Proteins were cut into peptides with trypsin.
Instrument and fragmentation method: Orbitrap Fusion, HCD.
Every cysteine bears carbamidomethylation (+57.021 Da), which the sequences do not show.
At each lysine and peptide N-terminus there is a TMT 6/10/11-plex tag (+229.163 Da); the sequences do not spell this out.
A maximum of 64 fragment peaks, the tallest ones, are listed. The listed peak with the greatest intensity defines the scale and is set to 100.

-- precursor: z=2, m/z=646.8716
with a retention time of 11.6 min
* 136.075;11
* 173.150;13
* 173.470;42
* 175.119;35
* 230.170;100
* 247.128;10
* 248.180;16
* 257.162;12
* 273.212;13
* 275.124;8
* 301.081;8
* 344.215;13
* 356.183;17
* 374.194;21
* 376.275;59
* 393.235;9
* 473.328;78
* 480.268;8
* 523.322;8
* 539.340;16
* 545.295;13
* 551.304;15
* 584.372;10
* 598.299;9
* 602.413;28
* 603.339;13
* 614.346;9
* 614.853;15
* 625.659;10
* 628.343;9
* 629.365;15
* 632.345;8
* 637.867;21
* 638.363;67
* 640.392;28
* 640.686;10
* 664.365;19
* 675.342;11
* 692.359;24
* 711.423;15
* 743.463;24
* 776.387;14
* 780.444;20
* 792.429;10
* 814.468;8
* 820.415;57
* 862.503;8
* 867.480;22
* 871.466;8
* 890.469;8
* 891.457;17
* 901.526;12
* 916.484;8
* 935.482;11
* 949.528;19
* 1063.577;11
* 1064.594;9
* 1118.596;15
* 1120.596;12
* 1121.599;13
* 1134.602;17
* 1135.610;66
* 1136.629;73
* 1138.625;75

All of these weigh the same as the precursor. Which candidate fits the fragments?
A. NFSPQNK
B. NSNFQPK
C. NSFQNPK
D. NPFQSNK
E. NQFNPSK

NSNFQPK, choice B. b and y ions with a match: 3 for A, 8 for B, 6 for C, 3 for D and 3 for E.

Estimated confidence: very strong, 99%
Peaks accounted for: y1 +K at 376.275, y2 +P at 473.328, y5 +NFQ at 862.503, y6 +S at 949.528, b1 +N at 344.215, b3 +SN at 545.295, b4 +F at 692.359, b5 +Q at 820.415, b4-NH3 at 675.342, a4 at 664.365, precursor-H2O 2+ at 637.867, precursor-NH3 2+ at 638.363, intact tag at 230.170